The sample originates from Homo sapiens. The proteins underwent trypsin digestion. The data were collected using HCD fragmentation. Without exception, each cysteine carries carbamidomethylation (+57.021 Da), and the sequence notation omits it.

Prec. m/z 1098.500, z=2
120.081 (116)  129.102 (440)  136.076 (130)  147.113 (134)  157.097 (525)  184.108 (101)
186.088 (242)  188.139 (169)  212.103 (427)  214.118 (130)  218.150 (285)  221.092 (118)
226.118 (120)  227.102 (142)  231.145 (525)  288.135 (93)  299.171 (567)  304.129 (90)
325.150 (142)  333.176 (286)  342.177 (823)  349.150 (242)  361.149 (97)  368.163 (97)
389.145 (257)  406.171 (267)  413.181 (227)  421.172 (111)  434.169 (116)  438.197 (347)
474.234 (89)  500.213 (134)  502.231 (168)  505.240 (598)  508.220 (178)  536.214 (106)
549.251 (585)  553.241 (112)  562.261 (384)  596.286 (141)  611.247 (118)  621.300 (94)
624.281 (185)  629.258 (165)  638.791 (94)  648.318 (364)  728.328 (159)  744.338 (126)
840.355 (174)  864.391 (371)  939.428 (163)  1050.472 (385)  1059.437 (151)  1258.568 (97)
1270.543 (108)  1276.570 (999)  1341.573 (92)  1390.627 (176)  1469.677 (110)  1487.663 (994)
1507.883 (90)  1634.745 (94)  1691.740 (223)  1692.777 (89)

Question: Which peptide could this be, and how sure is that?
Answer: [+43.0058]-LGQYGFPNPEWSEVSEDAK 99%

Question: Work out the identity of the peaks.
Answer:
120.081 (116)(imm(F))  129.102 (440)(a1)  136.076 (130)(imm(Y))  147.113 (134)(y1)  157.097 (525)(b1)  184.108 (101)(PN-28 internal)
186.088 (242)(GQ internal)  188.139 (169)(unassigned)  212.103 (427)(PN internal)  214.118 (130)(b2)  218.150 (285)(y2)  221.092 (118)(YG internal)
226.118 (120)(unassigned)  227.102 (142)(PE internal)  231.145 (525)(unassigned)  288.135 (93)(unassigned)  299.171 (567)(unassigned)  304.129 (90)(unassigned)
325.150 (142)(b3-17)  333.176 (286)(y3)  342.177 (823)(b3)  349.150 (242)(GQY internal)  361.149 (97)(unassigned)  368.163 (97)(YGF internal)
389.145 (257)(unassigned)  406.171 (267)(GQYG internal)  413.181 (227)(PEW internal)  421.172 (111)(unassigned)  434.169 (116)(unassigned)  438.197 (347)(PNPE internal)
474.234 (89)(unassigned)  500.213 (134)(PEWS internal)  502.231 (168)(WSEV internal)  505.240 (598)(b4)  508.220 (178)(unassigned)  536.214 (106)(unassigned)
549.251 (585)(y5)  553.241 (112)(unassigned)  562.261 (384)(b5)  596.286 (141)(unassigned)  611.247 (118)(unassigned)  621.300 (94)(unassigned)
624.281 (185)(PNPEW internal)  629.258 (165)(PEWSE internal)  638.791 (94)(y11^2+)  648.318 (364)(y6)  728.328 (159)(PEWSEV internal)  744.338 (126)(y13^2+)
840.355 (174)(unassigned)  864.391 (371)(y8)  939.428 (163)(unassigned)  1050.472 (385)(y9)  1059.437 (151)(unassigned)  1258.568 (97)(y11-18)
1270.543 (108)(unassigned)  1276.570 (999)(y11)  1341.573 (92)(unassigned)  1390.627 (176)(unassigned)  1469.677 (110)(unassigned)  1487.663 (994)(y13)
1507.883 (90)(unassigned)  1634.745 (94)(y14)  1691.740 (223)(y15)  1692.777 (89)(unassigned)

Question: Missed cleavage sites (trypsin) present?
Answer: No missed sites.

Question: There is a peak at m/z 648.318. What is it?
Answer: It is y6 at m/z 648.318: the last 6 residues (VSEDAK), charge 1+.